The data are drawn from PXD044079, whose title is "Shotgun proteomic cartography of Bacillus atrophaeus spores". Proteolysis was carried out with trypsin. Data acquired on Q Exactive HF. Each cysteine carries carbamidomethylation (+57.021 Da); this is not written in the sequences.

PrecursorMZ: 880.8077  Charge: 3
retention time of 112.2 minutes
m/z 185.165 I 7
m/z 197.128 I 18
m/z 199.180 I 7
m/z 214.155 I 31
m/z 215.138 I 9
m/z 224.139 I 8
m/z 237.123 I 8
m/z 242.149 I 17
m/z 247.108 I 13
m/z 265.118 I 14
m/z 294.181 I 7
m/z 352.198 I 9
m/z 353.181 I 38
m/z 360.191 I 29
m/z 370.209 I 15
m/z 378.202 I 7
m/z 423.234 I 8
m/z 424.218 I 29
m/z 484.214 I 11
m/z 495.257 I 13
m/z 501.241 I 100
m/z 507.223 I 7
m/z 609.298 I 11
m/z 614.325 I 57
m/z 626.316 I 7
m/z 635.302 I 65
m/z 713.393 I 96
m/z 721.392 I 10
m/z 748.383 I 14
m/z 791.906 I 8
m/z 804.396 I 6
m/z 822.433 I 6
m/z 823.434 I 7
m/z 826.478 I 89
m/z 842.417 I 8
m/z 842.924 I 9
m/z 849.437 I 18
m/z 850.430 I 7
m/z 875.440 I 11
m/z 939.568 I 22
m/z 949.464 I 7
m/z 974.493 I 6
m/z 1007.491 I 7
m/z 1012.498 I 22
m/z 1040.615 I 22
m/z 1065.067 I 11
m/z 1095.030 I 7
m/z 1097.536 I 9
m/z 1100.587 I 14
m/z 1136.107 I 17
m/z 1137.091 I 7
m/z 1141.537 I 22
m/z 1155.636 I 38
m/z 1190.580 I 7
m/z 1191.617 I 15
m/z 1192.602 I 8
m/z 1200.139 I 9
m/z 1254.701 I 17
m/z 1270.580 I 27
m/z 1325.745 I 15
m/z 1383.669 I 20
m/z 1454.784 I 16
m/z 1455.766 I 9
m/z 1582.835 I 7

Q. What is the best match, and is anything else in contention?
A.
#1 QLQAAGGITSMKEAVDTLIVIPNDR (confidence 99%)

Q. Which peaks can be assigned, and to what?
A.
197.128,int(IT-H2O)
214.155,a2
215.138,int(IT)
224.139,b2-H2O
242.149,b2
352.198,b3-H2O
353.181,b3-NH3
370.209,b3
423.234,b4-H2O
424.218,b4-NH3
484.214,y4-NH3
495.257,b5-NH3
501.241,y4
609.298,b7-NH3
614.325,y5
713.393,y6
721.392,b8-H2O
823.434,b9-NH3
826.478,y7
842.417,b17-H2O²⁺
842.924,b17-H2O²⁺ iso1
939.568,y8
1040.615,y9
1065.067,y20²⁺
1100.587,y21²⁺
1136.107,y22²⁺
1155.636,y10
1191.617,y23-NH3²⁺
1200.139,y23²⁺
1254.701,y11
1325.745,y12
1454.784,y13